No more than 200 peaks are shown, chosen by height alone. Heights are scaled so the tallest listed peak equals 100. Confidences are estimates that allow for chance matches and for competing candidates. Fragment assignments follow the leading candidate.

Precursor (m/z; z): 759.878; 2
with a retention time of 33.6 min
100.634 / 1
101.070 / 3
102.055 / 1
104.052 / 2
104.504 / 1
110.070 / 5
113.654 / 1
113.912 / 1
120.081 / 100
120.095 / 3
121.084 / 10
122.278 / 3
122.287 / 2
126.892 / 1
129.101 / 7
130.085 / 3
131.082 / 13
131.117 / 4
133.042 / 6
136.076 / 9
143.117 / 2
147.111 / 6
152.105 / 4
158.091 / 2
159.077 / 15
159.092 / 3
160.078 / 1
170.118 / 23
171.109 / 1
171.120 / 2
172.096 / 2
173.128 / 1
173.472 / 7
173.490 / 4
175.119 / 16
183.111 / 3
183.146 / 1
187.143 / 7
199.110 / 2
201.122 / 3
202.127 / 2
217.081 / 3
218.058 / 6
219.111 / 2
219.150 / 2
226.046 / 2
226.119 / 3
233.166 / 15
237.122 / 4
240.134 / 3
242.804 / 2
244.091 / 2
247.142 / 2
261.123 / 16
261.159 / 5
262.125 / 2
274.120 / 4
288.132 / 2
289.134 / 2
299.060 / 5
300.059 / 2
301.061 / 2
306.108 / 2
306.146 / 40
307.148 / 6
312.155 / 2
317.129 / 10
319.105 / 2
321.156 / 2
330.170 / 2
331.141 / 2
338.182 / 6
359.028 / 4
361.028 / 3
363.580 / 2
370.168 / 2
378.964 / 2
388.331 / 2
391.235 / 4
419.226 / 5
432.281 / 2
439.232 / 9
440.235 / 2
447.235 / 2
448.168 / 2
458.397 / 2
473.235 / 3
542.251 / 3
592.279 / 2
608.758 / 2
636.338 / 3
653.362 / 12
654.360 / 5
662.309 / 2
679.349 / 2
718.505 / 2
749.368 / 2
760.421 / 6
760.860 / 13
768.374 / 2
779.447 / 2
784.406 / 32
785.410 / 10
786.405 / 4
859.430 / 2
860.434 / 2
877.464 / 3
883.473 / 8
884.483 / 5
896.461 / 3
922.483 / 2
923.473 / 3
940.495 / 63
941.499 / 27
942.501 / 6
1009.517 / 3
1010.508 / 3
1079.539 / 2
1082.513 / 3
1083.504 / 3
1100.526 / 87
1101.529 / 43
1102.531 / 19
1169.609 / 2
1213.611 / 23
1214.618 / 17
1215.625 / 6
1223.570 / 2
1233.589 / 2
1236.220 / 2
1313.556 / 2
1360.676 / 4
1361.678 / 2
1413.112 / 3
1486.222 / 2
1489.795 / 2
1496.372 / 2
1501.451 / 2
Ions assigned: immonium F = 120.08 | y8 = 1100.53 | y7 = 940.50 | y8 13C = 1101.53 | b3 = 306.15 | y5 = 784.41 | y7 13C = 941.50 | y9 = 1213.61 | y8 13C2 = 1102.53 | y9 13C = 1214.62 | y1 = 175.12 | int. FL-CO = 233.17 | b2 = 159.08 | a2 = 131.08 | y4 = 653.36 | y5 13C = 785.41 | int. C[Carbamidomethyl]GV = 317.13 | immonium F 13C = 121.08 | y3 = 439.23 | immonium Y = 136.08 | y6 = 883.47 | y2 = 338.18 | immonium C(cam) = 133.04 | int. C[Carbamidomethyl]G = 218.06 | y9 13C2 = 1215.63 | y7 13C2 = 942.50 | b3 13C = 307.15 | y6 13C = 884.48 | y4 13C = 654.36 | int. FL = 261.16 | b4 = 419.23 | int. LC[Carbamidomethyl] = 274.12 | a4 = 391.24 | y10 = 1360.68 | y7-NH3 = 923.47 | y4-NH3 = 636.34 | y8-NH3 2+ = 542.25 | y8-H2O = 1082.51 | y2-NH3 = 321.16 | y7-H2O = 922.48 | y1-NH3 = 158.09 | y10 13C = 1361.68 | immonium M = 104.05 | b3-H2O = 288.13 | y3 13C = 440.24 | int. C[Carbamidomethyl]GVM = 448.17 | int. AF = 219.11
Possible sequences:
* SAFLC[Carbamidomethyl]GVMK[hydroxyisobutyryl]TYR, probable, 90%
PTMs: carbamidomethylation on C5 and hydroxyisobutyrylation on K9
Chemical formula: C67H107N17O19S2
Calculated mass: 1517.7371 Da
Cleavages seen: 10 of 11
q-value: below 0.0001

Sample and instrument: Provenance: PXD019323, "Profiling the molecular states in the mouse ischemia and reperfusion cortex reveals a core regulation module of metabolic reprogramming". The analysed material came from Mus musculus. The proteins were cleaved with trypsin. Instrument and fragmentation method: Q Exactive Plus, HCD.